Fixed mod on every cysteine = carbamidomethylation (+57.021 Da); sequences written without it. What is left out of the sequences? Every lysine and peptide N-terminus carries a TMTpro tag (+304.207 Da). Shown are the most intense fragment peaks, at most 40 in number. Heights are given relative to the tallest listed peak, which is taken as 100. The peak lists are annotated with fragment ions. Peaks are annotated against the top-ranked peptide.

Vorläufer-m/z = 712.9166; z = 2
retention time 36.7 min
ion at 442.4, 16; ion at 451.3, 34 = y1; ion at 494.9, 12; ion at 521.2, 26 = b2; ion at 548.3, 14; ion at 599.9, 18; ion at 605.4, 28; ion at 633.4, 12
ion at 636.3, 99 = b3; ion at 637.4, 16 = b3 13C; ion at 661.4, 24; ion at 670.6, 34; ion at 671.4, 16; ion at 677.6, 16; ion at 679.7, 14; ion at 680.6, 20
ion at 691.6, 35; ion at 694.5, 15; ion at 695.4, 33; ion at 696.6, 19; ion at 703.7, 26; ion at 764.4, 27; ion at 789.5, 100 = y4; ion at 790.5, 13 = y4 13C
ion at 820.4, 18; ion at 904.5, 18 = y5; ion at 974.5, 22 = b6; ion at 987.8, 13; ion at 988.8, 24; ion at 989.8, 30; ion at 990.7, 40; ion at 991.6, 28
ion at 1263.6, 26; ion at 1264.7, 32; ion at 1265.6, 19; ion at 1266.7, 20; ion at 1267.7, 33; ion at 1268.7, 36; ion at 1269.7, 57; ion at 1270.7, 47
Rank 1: TDDPQLK
Confidence: tentative
Next best: TDDPQIK, tentative
Neutral mass: 1423.819 Da

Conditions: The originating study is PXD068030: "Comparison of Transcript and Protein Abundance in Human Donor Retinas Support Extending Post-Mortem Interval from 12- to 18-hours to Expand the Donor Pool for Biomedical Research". Taxonomy: Homo sapiens. Sample conditions: material: retina (macular punch inferior to fovea); mixed in multiplex: post-mortem interval 12 h and 18 h, 7 donors; fraction: high pH fraction 21% acetonitrile. Proteins were proteolysed with trypsin. Instrument used: Orbitrap Eclipse. Fragmentation used: CID. Low-resolution MS/MS; allow 0.5 m/z on fragment masses.